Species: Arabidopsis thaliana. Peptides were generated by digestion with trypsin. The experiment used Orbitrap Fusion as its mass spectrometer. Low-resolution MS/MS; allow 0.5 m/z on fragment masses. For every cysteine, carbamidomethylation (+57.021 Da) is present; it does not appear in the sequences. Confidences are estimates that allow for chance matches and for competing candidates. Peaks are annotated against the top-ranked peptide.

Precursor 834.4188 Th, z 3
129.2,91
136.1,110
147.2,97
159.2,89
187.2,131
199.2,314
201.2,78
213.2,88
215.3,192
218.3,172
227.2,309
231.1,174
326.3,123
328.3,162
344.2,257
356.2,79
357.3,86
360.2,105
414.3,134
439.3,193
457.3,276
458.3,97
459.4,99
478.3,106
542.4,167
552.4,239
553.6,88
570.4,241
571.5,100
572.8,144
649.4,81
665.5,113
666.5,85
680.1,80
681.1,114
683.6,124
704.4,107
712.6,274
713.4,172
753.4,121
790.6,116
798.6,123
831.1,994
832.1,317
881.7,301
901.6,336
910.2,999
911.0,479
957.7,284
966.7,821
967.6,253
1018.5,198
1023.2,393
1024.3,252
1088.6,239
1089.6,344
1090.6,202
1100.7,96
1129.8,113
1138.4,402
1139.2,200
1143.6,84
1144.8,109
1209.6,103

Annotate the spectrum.
  147.2 y1
  218.3 y2
  357.3 y6^2
  1018.5 y9
  831.1 y15^2
  881.7 y16^2
  910.2 y17^2
  966.7 y18^2
  1023.2 y19^2
  1138.4 y21^2
  227.2 b2
  328.3 b3
  457.3 b4
  570.4 b5
  683.6 b6
  129.2 y1-H2O
  201.2 y2-NH3
  439.3 b4-H2O
  552.4 b5-H2O
  665.5 b6-H2O
  199.2 a2
  542.4 a5
  458.3 b4+i
  553.6 b5-H2O+i
  571.5 b5+i

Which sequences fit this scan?
LLTELLGTPTESDLGFTHNEDAK - 0.99

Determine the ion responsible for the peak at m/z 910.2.
mz=910.2; ion=y17^2; description=the last 17 residues (GTPTESDLGFTHNEDAK), charge 2+